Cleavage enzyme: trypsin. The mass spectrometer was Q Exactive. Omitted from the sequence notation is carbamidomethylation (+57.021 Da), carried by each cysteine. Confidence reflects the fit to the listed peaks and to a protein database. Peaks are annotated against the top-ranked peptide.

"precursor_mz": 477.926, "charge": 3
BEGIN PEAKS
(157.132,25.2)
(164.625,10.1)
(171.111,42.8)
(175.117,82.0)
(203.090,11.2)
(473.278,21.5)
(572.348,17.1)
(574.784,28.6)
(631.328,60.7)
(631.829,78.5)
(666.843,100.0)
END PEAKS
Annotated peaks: 666.84 y12^2+ | 175.12 y1 | 631.83 y11^2+ iso1 | 631.33 y11^2+ | 171.11 b2 | 574.78 y10^2+
Rank 1: VALTGLAVAEYFR, carrying a sodium ion in place of a proton (+21.982 Da) at an undetermined site
Conf.: tentative, 40%
Runners-up: something unlisted - tentative, 60%
Neutral mass: 1430.756 Da